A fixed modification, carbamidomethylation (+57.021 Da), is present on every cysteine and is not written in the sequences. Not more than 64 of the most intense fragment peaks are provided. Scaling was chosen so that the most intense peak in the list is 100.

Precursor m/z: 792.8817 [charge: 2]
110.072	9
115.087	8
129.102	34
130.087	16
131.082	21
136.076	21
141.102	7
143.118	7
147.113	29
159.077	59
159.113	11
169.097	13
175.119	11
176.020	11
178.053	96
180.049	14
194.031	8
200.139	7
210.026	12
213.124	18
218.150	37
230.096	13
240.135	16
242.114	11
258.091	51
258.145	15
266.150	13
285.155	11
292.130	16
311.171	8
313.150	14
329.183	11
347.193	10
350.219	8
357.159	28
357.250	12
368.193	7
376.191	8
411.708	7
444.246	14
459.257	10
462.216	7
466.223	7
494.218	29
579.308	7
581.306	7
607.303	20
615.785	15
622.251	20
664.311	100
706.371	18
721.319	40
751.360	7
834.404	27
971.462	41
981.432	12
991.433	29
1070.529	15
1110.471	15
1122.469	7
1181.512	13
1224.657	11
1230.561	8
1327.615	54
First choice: SAVPCVHIVCDEAK
Est. probability: 99%
Other possibilities: nothing close
PTMs: only the fixed ones
Molecular formula: C66H109N19O22S2
Calculated mass: 1583.7436 Da
Precursor mass error: +3.3 ppm
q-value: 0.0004
Protein: VWFA domain-containing protein (BOX15_Mlig000187g2, A0A267H7R9)
Location: 1464-1477
Organism: Macrostomum lignano
Order not fixed by the main ion series: S1-A2
Annotated peaks:
| m/z | ion |
|---|---|
| 147.11 | y1 |
| 218.15 | y2 |
| 347.19 | y3 |
| 462.22 | y4 |
| 622.25 | y5 |
| 721.32 | y6 |
| 834.40 | y7 |
| 971.46 | y8 |
| 1070.53 | y9 |
| 1230.56 | y10 |
| 615.79 | y10(2+) |
| 1327.62 | y11 |
| 664.31 | y11(2+) |
| 159.08 | b2 |
| 258.15 | b3 |
| 751.36 | b7 |
| 129.10 | y1-H2O |
| 130.09 | y1-NH3 |
| 200.14 | y2-H2O |
| 329.18 | y3-H2O |
| 240.14 | b3-H2O |
| 131.08 | a2 |
| 230.10 | internal-PC-CO |
| 258.09 | internal-PC |
| 350.22 | internal-VHI |
| 357.16 | internal-VPC |
| 494.22 | internal-PCVH |
| 607.30 | internal-PCVHI |
| 706.37 | internal-PCVHIV |
| 110.07 | immonium H |

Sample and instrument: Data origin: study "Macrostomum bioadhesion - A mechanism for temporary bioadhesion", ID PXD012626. Biological source: Macrostomum lignano. Sample conditions: strain: DV1; material: tail tissue; extract: deglycosylated. Proteins were subjected to digestion with trypsin. The mass spectrometer used was Q Exactive, with HCD as the fragmentation method.